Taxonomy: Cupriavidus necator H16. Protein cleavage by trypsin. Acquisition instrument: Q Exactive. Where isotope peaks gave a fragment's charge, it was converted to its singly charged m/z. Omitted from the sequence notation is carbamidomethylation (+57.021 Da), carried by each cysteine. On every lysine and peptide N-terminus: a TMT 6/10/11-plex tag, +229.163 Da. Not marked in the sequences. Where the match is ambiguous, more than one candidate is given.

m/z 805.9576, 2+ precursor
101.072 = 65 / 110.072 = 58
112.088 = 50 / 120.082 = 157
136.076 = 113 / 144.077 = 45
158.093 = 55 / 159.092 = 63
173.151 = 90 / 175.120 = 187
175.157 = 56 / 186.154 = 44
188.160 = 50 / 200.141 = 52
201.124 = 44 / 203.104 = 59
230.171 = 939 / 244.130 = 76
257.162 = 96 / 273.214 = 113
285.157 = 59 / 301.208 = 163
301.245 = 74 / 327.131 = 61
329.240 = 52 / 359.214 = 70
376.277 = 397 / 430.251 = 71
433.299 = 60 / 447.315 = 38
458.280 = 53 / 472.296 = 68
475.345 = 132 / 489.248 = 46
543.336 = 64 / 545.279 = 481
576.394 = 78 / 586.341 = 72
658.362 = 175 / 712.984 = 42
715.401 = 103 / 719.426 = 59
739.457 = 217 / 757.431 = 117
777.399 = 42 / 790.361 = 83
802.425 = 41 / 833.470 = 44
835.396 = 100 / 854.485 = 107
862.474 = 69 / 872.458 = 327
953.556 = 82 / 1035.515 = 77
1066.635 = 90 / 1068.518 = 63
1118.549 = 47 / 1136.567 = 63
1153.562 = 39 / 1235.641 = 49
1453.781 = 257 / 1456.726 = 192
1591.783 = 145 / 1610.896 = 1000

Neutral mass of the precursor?
The value is 1609.901 Da, the product of (m/z − 1.00728) and 2.

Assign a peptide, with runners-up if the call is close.
AEDIVDYTVK - 0.99

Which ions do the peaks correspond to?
[(230.171, "cleaved tag"), (545.279, "b3"), (376.277, "y1"), (872.458, "b6"), (739.457, "y4"), (658.362, "b4"), (301.208, "b1"), (475.345, "y2"), (757.431, "b5"), (136.076, "imm Y"), (273.214, "a1"), (854.485, "y5"), (1066.635, "y7"), (953.556, "y6"), (576.394, "y3"), (1035.515, "b7"), (430.251, "b2"), (1136.567, "b8"), (1235.641, "b9"), (1118.549, "b8-H2O")]

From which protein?
Periplasmic serine protease (ClpP class) (H16_A2575, Q0K8L3), residues 352 to 361.